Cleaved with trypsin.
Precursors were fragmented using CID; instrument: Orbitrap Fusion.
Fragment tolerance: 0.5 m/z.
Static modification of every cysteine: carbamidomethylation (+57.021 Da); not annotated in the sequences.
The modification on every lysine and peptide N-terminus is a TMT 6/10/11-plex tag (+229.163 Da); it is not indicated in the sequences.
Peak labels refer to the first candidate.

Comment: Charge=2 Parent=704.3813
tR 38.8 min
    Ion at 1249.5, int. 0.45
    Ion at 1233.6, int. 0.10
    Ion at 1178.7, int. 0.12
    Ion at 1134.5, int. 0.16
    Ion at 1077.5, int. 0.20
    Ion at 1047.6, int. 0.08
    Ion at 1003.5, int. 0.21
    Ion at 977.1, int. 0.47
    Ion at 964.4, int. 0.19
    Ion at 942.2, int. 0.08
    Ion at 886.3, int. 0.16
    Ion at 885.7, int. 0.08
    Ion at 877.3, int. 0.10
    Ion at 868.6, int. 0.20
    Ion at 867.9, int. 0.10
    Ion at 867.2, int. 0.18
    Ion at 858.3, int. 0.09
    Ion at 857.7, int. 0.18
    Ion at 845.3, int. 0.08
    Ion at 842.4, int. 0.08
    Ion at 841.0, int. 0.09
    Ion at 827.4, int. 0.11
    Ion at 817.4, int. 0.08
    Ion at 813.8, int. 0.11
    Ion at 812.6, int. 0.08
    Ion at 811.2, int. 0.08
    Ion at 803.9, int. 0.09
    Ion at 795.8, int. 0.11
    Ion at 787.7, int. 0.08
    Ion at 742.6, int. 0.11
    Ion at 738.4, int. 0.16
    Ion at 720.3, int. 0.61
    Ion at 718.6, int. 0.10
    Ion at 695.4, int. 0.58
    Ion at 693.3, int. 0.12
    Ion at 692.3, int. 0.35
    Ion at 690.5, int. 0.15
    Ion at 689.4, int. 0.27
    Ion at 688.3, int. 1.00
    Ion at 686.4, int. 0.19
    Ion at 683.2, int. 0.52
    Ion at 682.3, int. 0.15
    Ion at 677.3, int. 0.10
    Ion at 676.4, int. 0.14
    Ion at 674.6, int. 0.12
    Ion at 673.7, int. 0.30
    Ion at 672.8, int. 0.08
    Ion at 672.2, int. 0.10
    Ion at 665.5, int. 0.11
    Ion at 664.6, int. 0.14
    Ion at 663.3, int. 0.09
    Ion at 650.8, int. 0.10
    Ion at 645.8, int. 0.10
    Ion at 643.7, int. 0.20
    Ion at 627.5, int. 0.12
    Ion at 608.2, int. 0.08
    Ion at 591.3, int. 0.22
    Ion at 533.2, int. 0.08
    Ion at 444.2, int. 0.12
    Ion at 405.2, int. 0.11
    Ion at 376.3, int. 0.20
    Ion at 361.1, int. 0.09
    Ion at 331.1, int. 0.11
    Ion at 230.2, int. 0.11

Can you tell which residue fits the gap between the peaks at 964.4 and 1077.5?
A gap of 113.1 fits leucine or isoleucine (L/I), residue mass 113.1.

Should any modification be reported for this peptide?
No modifications to list.

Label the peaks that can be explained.
405.2: y3
688.3: y6
964.4: y8
1077.5: y9
331.1: b1
444.2: b2
720.3: b4
1003.5: b7
1134.5: b8
1233.6: b9
692.3: a4
591.3: y5 or b3
817.4: b5 or y7
695.4: precursor-18^2+
689.4: y6 13C

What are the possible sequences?
TLFEPGEMVR [99%]

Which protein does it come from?
Transcription termination/antitermination protein NusG (nusG, P0AFG1), residues 126 to 135.

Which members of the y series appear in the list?
y3, y6, y8 and y9.

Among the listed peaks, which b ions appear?
b1, b2, b4, b7, b8 and b9.